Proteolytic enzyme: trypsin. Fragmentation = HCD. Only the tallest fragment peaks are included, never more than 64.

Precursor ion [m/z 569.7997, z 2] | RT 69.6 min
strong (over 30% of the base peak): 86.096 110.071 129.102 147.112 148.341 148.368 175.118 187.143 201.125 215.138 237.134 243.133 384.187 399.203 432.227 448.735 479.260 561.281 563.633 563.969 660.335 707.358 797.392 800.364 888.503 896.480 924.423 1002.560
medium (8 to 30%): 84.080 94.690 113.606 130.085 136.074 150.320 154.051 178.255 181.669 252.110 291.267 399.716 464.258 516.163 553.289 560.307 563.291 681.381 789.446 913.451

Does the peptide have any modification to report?
No modification to report.

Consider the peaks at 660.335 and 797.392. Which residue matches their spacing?
The gap comes to 137.057. The residue that fits is histidine (H), residue mass 137.059.

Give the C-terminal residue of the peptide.
Lysine, i.e. K.

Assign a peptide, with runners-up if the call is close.
1. LEVHVEPGMK | 99%

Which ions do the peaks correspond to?
84.08 → imm(K-NH3)
86.10 → imm(L/I)
110.07 → imm(H)
129.10 → y1-H2O+
130.09 → y1-NH3+
147.11 → y1+
215.14 → a2+
237.13 → internal VH
243.13 → b2+
399.20 → y7++
432.23 → y4+
448.74 → y8++
479.26 → b4+
660.34 → y6+
707.36 → b6+
797.39 → y7+

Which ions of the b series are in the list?
b2, b4 and b6.

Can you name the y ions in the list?
y1, y4, y6, y7 and y8.

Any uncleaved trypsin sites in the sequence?
None were missed.